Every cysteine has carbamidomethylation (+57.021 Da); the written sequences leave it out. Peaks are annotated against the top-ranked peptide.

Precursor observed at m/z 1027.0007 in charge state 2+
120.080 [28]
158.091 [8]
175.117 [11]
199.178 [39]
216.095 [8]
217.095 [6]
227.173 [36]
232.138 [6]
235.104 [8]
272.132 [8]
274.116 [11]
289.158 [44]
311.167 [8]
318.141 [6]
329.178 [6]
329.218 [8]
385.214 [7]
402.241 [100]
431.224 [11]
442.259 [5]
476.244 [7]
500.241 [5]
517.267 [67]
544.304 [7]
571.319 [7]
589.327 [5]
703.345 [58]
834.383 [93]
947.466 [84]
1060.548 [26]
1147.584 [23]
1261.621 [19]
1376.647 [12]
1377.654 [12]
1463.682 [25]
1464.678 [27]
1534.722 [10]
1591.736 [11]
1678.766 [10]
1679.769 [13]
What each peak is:
175.12: y1+ +R
232.14: y2+ +G
289.16: y3+ +G
402.24: y4+ +I
517.27: y5+ +D
703.35: y6+ +W
834.38: y7+ +M
947.47: y8+ +I
1060.55: y9+ +I
1147.58: y10+ +S
1261.62: y11+ +N
1376.65: y12+ +D
1463.68: y13+ +S
1534.72: y14+ +A
1591.74: y15+ +G
1678.77: y16+ +S
227.17: b2+ +LL
589.33: b6+
158.09: y1-NH3+
272.13: y3-NH3+
385.21: y4-NH3+
500.24: y5-NH3+
571.32: b6-H2O+
199.18: a2+
216.10: SGA internal
217.10: FS-H2O internal
235.10: FS internal
120.08: Imm-F
1377.65: y12+ iso1
1464.68: y13+ iso1
1679.77: y16+ iso1
Sequence: LLFSGASDNSIIMWDIGGR isolated at M+1
Confidence in the match: 90%
Mods: none; Chemical formula: C91H142N24O28S; Matched intensity: 92%; Protein: WD repeat and FYVE domain-containing protein 1 (WDFY1, Q8IWB7); Position in protein: 213-231; Organism: Homo sapiens; Observed mass: 2051.987 Da (M+1 peak); Order taken from the database: none

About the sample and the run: The sample derives from Homo sapiens. The enzyme used for digestion was trypsin. The data were collected using HCD fragmentation.